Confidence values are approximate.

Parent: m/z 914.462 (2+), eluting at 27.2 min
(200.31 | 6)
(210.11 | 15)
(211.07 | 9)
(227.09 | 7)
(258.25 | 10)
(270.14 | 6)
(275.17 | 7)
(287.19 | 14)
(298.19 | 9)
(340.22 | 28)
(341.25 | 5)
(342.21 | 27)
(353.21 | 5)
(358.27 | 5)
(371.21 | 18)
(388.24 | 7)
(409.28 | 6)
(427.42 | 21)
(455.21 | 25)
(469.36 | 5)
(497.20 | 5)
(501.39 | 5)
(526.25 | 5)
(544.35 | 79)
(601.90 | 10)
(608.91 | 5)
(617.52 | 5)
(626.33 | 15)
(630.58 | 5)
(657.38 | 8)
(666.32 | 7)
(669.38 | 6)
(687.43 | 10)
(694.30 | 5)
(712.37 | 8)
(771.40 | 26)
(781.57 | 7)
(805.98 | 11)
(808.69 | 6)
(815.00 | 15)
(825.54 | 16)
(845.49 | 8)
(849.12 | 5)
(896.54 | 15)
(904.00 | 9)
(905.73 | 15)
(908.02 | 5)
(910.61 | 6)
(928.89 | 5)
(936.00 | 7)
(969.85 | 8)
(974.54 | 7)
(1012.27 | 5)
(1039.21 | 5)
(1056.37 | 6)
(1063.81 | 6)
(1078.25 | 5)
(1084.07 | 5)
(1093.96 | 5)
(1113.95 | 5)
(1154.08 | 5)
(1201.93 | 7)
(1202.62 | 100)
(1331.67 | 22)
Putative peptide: AQSPIEPMESQELIQK (99%)
Theoretical neutral mass: 1826.9084 Da; Matched intensity: 54%; Backbone bonds with an ion: 10 of 15; Protein match: Kettin homolog (ketn-1, V6CLP5); Protein positions: 4244-4259; Taxon: Caenorhabditis elegans; Order not shown by the fragments: A1-Q2, P4-I5, P7-M8, S10-Q11, Q15-K16
Ions assigned: 275.17 -> y(2) | 388.24 -> y(3) | 501.39 -> y(4) | 630.58 -> y(5) | 845.49 -> y(7) | 974.54 -> y(8) | 1202.62 -> y(10) | 601.90 -> y(10)^2 | 1331.67 -> y(11) | 666.32 -> y(11)^2 | 771.40 -> y(13)^2 | 815.00 -> y(14)^2 | 200.31 -> b(2) | 287.19 -> b(3) | 497.20 -> b(5) | 626.33 -> b(6) | 258.25 -> y(2)-NH3 | 371.21 -> y(3)-NH3 | 544.35 -> y(9)-H2O^2 | 657.38 -> y(11)-H2O^2 | 805.98 -> y(14)-H2O^2 | 270.14 -> b(3)-NH3 | 469.36 -> a(5) | 905.73 -> p-H2O^2

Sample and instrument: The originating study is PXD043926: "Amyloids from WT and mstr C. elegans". Sampled organism(s): Caenorhabditis elegans. Experimental condition: strain: N2; genotype: wild type; material: whole worms; time: young adult; extract: amyloid enrichment (water-recovered, NaCl-precipitated insoluble fraction). Digestion protease: trypsin. The peptide ions were fragmented by HCD; the mass spectrometer was Orbitrap Fusion Lumos. The fragment scans are low resolution (about ±0.5 m/z).